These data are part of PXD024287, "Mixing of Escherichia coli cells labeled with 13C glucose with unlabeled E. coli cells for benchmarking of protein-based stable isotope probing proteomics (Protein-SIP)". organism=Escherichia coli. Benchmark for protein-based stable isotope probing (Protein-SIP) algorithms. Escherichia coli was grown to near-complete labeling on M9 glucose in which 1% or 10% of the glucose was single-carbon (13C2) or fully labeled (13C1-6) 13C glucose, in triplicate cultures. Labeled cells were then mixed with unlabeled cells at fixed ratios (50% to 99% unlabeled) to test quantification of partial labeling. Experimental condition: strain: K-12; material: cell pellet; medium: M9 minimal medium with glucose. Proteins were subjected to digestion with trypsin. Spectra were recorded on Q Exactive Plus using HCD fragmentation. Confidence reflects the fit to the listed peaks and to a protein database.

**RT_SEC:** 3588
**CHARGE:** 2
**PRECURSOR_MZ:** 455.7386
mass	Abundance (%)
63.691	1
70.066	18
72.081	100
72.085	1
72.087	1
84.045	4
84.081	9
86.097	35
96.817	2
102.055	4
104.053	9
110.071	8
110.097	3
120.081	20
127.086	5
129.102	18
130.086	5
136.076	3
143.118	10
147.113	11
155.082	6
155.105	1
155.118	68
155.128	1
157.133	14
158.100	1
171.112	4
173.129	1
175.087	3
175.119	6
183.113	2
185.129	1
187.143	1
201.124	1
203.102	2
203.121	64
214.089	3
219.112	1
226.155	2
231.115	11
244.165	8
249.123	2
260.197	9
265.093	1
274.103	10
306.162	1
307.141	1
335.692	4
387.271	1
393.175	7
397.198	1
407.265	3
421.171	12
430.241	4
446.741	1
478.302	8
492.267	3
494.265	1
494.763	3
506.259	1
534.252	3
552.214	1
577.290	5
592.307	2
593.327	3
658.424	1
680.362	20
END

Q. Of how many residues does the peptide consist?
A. The peptide has 8 residues.

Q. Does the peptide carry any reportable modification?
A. None to report.

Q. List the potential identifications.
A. VMSDAFIK, probability 99%

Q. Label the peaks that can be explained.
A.
72.081: V immonium
203.121: a2
86.097: L/I immonium
680.362: y6
120.081: F immonium
129.102: y1-H2O
421.171: internal SDAF
231.115: b2
147.113: y1
274.103: internal SDA
84.081: K-NH3 immonium
260.197: y2
104.053: M immonium
478.302: y4
130.086: y1-NH3
407.265: y3
593.327: y5
397.198: y7-H2O(2+)
219.112: internal AF

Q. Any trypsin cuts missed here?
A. There are none.

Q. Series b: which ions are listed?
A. b2.

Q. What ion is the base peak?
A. It is V immonium at m/z 72.081: the immonium ion of valine.